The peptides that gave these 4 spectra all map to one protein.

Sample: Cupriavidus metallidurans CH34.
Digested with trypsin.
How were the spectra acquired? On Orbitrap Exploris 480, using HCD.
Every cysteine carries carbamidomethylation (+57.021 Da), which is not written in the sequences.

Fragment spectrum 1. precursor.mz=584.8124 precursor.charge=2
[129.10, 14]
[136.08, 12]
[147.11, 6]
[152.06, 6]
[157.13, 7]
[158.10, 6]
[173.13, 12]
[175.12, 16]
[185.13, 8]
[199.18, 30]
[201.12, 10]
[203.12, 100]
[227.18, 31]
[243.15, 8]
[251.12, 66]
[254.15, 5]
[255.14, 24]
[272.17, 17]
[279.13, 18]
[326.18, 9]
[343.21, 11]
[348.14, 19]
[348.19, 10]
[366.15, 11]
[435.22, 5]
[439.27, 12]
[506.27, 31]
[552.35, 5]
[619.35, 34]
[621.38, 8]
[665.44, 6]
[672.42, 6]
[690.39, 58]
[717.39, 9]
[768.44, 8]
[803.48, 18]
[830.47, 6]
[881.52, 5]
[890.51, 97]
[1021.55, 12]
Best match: FMSLALYAPR
How sure: 0.99
Fragment annotation:
136.08: imm(Y)
157.13: int LA-CO
158.10: y1-NH3
173.13: int SL-CO
175.12: y1
185.13: int LA
201.12: int SL
251.12: a2
255.14: y2-NH3
326.18: y3-NH3
343.21: y3
348.14: b3-H2O
348.19: int ALY
366.15: b3
506.27: y4
619.35: y5
690.39: y6
803.48: y7
890.51: y8
1021.55: y9

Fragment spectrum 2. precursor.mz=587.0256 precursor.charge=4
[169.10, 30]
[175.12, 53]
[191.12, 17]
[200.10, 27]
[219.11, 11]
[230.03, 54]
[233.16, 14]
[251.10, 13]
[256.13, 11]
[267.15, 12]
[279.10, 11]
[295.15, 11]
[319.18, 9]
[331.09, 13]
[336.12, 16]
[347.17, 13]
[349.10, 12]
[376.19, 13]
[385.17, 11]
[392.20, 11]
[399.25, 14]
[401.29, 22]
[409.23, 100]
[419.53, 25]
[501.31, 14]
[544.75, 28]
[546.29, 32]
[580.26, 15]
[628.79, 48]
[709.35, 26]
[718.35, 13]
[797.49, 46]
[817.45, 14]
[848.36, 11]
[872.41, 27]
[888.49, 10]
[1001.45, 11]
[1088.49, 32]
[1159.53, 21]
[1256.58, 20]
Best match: GAAFFIDYGFPASEYYHPHR
How sure: 0.99
Fragment annotation:
169.10: int PA
175.12: y1
191.12: int AF-CO
200.10: b3
219.11: int AF
251.10: int DY-CO
256.13: int PAS
267.15: int FF-CO
279.10: int DY
295.15: int FF
319.18: a4
336.12: int DYG
347.17: b4
376.19: int FID
385.17: int PASE
409.23: y3
419.53: y10^3+
544.75: y8^2+
546.29: y4
580.26: y9^2+
628.79: y10^2+
709.35: y5
872.41: y6
1001.45: y7
1088.49: y8
1159.53: y9
1256.58: y10

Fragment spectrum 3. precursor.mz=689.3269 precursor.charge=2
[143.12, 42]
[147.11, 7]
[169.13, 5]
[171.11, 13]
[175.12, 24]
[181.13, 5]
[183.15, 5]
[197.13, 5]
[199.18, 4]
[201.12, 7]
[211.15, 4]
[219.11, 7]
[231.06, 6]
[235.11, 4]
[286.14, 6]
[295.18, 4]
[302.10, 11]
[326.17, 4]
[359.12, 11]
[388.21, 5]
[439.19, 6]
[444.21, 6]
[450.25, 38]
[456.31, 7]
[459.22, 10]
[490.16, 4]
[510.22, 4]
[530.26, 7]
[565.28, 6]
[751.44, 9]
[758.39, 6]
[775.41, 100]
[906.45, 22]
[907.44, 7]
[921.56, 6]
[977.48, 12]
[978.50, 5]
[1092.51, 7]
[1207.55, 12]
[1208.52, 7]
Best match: GIDDAMPLDGFAR
How sure: 0.99
Fragment annotation:
143.12: a2
171.11: b2
175.12: y1
183.15: int PL-CO
211.15: int PL
219.11: int FA
231.06: int DD
286.14: b3
302.10: int DDA
388.21: y7^2+
450.25: y4
530.26: int PLDGF
565.28: y5
758.39: y7-NH3
775.41: y7
906.45: y8
977.48: y9
1092.51: y10
1207.55: y11

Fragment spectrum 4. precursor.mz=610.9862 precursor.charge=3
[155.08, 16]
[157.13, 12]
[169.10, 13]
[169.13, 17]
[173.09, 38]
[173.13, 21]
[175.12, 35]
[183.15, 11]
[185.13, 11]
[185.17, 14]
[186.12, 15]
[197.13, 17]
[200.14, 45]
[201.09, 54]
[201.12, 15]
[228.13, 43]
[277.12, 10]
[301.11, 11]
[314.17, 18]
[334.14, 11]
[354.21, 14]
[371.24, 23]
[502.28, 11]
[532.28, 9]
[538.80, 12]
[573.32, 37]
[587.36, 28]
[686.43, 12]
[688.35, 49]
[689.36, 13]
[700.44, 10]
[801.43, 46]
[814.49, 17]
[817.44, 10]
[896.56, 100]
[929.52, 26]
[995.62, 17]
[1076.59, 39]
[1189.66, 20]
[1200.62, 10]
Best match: FEGVVVGNEVLDAMPVR
How sure: 0.99
Fragment annotation:
175.12: y1
186.12: y3^2+
277.12: b2
301.11: int GNE
334.14: b3
354.21: y3-NH3
371.24: y3
502.28: y4
532.28: b5
573.32: y5
688.35: y6
801.43: y7
1200.62: y11

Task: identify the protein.
Class I SAM-dependent methyltransferase (Rmet_0181, Q1LS09).

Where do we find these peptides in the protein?
FMSLALYAPR (41-50), FEGVVVGNEVLDAMPVR (166-182), GAAFFIDYGFPASEYYHPHR (256-275), GIDDAMPLDGFAR (379-391).

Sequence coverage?
15% (60 of 398 residues).